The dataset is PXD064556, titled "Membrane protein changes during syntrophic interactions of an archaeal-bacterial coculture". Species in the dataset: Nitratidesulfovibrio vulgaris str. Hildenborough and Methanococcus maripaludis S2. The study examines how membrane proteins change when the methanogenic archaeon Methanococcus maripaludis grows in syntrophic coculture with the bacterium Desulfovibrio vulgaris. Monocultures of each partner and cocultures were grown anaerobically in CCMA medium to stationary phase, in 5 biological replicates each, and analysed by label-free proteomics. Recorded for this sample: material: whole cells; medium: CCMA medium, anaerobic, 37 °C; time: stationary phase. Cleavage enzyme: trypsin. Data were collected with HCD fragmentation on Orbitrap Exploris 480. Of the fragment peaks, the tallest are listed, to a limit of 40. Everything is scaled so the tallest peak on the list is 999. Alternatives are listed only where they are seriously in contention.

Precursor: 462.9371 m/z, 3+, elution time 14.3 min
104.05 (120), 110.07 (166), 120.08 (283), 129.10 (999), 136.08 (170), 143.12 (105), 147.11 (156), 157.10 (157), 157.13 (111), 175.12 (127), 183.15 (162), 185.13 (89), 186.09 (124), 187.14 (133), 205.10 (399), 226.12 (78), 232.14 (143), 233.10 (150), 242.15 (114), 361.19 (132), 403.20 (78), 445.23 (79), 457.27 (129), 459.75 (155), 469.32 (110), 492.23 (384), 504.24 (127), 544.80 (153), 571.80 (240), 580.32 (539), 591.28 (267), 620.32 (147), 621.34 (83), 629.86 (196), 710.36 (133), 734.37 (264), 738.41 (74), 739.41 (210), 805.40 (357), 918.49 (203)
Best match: KVAGILANKMEGR (confidence 99%)
Modifications: none; Chemical formula: C59H107N19O17S; Calculated monoisotopic mass: 1385.7813 Da; Backbone bonds with an ion: 11 of 12; Protein: Rhodanese-like domain protein (DVU_1368, Q72CB5); Protein's organism: Nitratidesulfovibrio vulgaris; Precursor neutral mass: 1385.789 Da; Stretches of unproven order: G4-I5
Matched peaks:
104.05 120 imm M
110.07 166 none
120.08 283 none
129.10 999 none
136.08 170 none
143.12 105 none
147.11 156 none
157.10 157 none
157.13 111 internal LA-CO
175.12 127 y1
183.15 162 none
185.13 89 internal LA
186.09 124 internal AN
187.14 133 none
205.10 399 none
226.12 78 none
232.14 143 y2
233.10 150 none
242.15 114 internal AGI
361.19 132 y3
403.20 78 y7++
445.23 79 none
457.27 129 none
459.75 155 y8++
469.32 110 b5
492.23 384 y4
504.24 127 none
544.80 153 y10++
571.80 240 none
580.32 539 y11++
591.28 267 none
620.32 147 y5
621.34 83 y12-NH3++
629.86 196 y12++
710.36 133 none
734.37 264 y6
738.41 74 none
739.41 210 none
805.40 357 y7
918.49 203 y8